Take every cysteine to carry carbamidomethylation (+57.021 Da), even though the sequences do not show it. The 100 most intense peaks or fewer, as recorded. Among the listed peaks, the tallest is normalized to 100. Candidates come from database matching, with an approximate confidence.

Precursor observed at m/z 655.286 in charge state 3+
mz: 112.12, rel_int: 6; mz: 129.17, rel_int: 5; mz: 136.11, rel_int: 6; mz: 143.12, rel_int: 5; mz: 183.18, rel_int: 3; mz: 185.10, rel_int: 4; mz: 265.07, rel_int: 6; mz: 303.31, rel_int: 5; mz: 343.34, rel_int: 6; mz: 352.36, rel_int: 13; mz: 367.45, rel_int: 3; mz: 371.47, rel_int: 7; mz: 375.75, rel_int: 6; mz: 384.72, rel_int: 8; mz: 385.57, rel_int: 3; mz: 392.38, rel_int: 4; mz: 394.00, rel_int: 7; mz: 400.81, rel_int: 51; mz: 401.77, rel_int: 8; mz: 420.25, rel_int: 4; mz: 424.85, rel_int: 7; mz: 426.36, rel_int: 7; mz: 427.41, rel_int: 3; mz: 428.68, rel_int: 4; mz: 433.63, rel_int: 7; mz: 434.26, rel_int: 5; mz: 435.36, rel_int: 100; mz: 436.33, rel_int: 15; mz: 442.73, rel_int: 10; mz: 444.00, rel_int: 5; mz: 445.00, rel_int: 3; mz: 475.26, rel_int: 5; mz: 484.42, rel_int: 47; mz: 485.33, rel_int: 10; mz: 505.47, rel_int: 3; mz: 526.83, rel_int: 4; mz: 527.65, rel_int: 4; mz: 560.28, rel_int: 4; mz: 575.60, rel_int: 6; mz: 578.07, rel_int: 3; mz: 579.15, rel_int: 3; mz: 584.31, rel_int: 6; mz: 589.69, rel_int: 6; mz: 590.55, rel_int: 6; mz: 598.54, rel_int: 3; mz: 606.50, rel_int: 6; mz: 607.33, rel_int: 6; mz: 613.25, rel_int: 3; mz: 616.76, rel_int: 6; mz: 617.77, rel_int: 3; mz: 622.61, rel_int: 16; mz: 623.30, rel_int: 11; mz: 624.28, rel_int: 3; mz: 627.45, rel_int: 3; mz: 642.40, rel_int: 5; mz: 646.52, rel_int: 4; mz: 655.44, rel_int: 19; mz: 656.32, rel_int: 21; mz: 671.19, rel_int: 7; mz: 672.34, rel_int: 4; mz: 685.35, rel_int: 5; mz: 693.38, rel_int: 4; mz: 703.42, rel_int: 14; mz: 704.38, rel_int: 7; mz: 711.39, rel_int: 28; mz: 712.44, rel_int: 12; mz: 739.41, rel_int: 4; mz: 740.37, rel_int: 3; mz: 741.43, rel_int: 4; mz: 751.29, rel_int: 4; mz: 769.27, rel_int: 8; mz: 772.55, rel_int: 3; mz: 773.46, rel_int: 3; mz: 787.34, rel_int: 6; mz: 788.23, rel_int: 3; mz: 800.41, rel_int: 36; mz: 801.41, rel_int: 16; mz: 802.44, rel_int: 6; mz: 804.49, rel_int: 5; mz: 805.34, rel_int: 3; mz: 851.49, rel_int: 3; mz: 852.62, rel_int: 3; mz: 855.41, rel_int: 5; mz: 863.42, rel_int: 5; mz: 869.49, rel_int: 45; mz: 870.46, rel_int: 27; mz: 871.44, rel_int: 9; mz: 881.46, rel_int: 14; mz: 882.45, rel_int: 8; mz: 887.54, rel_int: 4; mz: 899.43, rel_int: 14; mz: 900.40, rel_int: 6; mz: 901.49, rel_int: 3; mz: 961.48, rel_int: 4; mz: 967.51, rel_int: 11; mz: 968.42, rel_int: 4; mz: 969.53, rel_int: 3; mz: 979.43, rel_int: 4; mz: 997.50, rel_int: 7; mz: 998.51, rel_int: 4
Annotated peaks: 303.31 y2; 352.36 y6++; 435.36 y8-H3PO4++; 442.73 b8++; 484.42 y8++; 606.50 y5; 703.42 y6; 704.38 y6 13C; 769.27 b7-H2O; 787.34 b7; 788.23 b7 13C; 869.49 y8-H3PO4; 899.43 b9-H3PO4; 900.40 b9-H3PO4 13C; 967.51 y8; 968.42 y8 13C; 997.50 b9; 998.51 b9 13C
Call: TSSKESS(ph)PIPS(ph)PTSDRK
Match confidence: 35%
Runners-up: TS(ph)SKESSPIPS(ph)PTSDRK [20%]; T(ph)SSKESSPIPS(ph)PTSDRK [20%]; TSS(ph)KESSPIPS(ph)PTSDRK [15%]
Precursor neutral mass: 1962.836 Da

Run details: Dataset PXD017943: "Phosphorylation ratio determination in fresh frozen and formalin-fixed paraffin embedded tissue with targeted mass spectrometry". This one is from Homo sapiens. Instrument = Orbitrap Fusion Lumos. Fragments were measured at unit resolution, so match them within 0.5 m/z.